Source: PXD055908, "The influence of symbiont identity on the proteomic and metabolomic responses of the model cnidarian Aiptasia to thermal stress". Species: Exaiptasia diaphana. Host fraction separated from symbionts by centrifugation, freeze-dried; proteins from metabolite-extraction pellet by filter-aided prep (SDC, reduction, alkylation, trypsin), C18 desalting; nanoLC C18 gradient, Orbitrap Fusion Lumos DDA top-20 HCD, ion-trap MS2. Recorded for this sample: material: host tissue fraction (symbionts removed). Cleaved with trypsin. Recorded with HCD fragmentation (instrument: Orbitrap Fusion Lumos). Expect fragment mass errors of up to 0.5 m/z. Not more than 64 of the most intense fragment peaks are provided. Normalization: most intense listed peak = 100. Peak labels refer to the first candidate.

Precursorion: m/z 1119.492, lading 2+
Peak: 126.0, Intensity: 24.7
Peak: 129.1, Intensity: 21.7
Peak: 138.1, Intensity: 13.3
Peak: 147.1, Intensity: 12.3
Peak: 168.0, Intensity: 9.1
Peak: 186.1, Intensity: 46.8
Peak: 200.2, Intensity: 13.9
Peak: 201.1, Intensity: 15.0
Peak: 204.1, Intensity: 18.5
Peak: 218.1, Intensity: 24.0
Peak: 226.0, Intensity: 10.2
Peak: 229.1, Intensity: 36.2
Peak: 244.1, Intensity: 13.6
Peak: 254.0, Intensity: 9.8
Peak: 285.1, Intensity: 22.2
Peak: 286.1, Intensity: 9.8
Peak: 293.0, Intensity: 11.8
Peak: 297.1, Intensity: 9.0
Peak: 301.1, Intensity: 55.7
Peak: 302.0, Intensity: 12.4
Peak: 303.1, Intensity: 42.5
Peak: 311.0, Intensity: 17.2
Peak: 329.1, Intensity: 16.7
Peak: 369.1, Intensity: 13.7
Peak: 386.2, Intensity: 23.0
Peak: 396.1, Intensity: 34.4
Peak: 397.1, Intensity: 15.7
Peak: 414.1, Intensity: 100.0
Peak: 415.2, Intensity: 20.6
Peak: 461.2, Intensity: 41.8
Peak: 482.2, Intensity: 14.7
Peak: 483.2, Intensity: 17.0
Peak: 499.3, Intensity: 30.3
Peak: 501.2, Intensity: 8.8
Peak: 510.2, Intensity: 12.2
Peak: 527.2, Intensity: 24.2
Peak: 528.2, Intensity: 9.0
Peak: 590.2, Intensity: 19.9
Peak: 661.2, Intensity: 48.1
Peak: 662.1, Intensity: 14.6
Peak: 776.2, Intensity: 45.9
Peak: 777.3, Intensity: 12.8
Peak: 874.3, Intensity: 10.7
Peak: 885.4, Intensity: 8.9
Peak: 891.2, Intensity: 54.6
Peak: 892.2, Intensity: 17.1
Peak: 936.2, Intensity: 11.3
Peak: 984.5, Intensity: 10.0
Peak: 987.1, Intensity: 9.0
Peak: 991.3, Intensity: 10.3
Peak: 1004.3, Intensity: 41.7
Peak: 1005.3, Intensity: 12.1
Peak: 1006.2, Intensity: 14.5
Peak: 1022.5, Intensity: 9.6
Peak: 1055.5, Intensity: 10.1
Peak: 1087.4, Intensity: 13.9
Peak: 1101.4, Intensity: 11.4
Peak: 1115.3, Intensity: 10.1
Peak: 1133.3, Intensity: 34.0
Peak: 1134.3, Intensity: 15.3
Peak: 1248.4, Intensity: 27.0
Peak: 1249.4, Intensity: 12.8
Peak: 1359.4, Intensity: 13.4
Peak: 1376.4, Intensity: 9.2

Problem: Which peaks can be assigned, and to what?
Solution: 147.1 -> y_1 +K | 218.1 -> y_2 +A | 461.2 -> y_4 +NE | 590.2 -> y_5 +E | 661.2 -> y_6 +A | 776.2 -> y_7 +D | 891.2 -> y_8 +D | 1004.3 -> y_9 +L | 1133.3 -> y_10 +E | 1248.4 -> y_11 +D | 1376.4 -> y_12 +Q | 229.1 -> b_2 +LD | 286.1 -> b_3 +G | 414.1 -> b_4 +Q | 527.2 -> b_5 +I | 129.1 -> y_1-H2O | 329.1 -> y_3-H2O | 874.3 -> y_8-NH3 | 1359.4 -> y_12-NH3 | 396.1 -> b_4-H2O | 510.2 -> b_5-NH3 | 1087.4 -> b_10-H2O | 386.2 -> a_4 | 499.3 -> a_5 | 201.1 -> a_2 or y_2-NH3 | 415.2 -> b_4 isotope | 528.2 -> b_5 isotope | 662.1 -> y_6 isotope | 777.3 -> y_7 isotope | 892.2 -> y_8 isotope | 1005.3 -> y_9 isotope | 1134.3 -> y_10 isotope | 1249.4 -> y_11 isotope

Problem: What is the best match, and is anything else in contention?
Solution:
1. LDGQISTM(ox)QDELDDAENEAK | confident, 99%

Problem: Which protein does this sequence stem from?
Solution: Myosin heavy chain (A0A913XA98), residues 1716 to 1735 (shared; other genes: 1).

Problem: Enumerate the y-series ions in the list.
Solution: y1, y2, y4, y5, y6, y7, y8, y9, y10, y11 and y12.

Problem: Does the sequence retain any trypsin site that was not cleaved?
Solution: None were missed.

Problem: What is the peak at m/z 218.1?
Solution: Assignment for m/z 218.1: y_2, i.e. the last 2 residues (AK), charge 1+.